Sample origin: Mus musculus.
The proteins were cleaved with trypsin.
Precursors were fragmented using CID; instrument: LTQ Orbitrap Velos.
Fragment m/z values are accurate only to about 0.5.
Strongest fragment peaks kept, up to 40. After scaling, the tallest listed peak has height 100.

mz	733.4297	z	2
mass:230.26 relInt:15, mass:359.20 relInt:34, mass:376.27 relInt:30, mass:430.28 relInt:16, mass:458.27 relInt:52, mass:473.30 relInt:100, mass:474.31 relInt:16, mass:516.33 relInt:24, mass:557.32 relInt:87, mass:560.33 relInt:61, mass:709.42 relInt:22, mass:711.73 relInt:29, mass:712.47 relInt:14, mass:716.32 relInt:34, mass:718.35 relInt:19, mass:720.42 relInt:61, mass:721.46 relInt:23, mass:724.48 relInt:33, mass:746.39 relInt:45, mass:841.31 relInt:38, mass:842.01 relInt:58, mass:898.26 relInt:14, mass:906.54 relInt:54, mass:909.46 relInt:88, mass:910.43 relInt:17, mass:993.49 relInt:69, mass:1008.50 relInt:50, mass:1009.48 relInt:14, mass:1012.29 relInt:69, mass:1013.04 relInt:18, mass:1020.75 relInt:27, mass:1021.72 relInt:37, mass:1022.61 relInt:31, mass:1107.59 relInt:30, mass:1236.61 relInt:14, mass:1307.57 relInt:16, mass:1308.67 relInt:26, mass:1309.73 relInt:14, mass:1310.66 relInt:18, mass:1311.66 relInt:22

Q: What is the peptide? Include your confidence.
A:
1) [+229.1629]-EVVYWSPK[+229.1629], probability 0.99

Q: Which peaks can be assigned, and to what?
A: 473.30 (y2); 909.46 (y5); 557.32 (b3); 993.49 (b6); 720.42 (b4); 560.33 (y3); 906.54 (b5); 458.27 (b2); 1008.50 (y6); 746.39 (y4); 359.20 (b1); 724.48 (prec-H2O^2+); 1107.59 (y7); 376.27 (y1); 721.46 (b4 iso1); 910.43 (y5 iso1); 474.31 (y2 iso1); 430.28 (a2); 1009.48 (y6 iso1)

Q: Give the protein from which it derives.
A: Phosphatidylcholine:ceramide cholinephosphotransferase 1 (Sgms1, Q8VCQ6), residues 9 to 16.

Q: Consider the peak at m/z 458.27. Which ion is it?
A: The peak at m/z 458.27 is assigned to b2, which represents the first 2 residues (EV), charge 1+.